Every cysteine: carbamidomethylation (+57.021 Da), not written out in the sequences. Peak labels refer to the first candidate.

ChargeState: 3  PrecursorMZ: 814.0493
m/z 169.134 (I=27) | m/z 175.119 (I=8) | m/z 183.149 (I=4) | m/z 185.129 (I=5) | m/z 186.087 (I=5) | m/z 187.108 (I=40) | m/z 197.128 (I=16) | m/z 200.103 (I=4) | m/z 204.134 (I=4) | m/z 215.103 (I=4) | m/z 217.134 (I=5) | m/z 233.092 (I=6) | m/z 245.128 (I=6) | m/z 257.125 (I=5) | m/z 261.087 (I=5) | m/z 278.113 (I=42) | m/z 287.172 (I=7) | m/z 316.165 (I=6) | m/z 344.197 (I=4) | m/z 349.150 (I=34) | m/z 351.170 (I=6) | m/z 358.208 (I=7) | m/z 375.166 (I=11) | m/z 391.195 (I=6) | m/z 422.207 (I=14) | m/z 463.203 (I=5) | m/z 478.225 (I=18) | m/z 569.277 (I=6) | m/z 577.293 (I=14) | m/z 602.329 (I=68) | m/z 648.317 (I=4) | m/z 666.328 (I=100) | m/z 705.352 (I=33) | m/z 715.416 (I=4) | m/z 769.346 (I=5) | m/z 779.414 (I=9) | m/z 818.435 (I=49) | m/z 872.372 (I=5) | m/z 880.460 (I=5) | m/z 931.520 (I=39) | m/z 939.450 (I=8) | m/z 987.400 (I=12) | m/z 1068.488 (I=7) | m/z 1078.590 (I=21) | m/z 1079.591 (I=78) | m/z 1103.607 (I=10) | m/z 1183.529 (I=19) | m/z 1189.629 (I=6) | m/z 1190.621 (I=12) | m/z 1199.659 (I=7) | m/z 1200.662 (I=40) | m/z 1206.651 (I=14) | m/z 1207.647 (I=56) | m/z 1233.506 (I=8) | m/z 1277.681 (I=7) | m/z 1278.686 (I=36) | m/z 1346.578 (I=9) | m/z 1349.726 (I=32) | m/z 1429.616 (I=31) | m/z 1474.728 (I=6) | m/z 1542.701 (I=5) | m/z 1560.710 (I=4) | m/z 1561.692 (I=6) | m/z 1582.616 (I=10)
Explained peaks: y6 = 666.328; y6-64 = 602.329; a2 = 187.108; y4 = 422.207; y7 = 779.414; y4-64 = 358.208; y3-64 = 287.172; y3 = 351.170; y5 = 569.277; y8 = 880.460; b2 = 215.103; y7-64 = 715.416; y2 = 204.134
Plausible peptides:
  DVPVFQCHGLEDYTIPFAM(+15.99)GK (0.90)
Modified residues: oxidation on M19
Formula: C110H162N26O33S2
Monoisotopic mass: 2439.1239 Da
Explained intensity: 25%
Backbone bonds with an ion: 8 of 20
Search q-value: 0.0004
Neutral mass: 2439.126 Da
Residues the ladder does not order: D1-V2, P3-Y13, G20-K21
Further peaks fit a co-eluting peptide: YNAAQFLLQVSSER (2+, m/z 813.42): y1 = 175.119; b2 = 278.113; b3 = 349.150; y3 = 391.195; y4 = 478.225; y5 = 577.293; y6 = 705.352; y7 = 818.435; y8 = 931.520; y9 = 1078.590; y10 = 1206.651; y11 = 1277.681

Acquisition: Sample species: Schistosoma mansoni. Sample details: material: esophageal fragment; time: adult, 45 days after mouse infection. The proteins underwent trypsin digestion.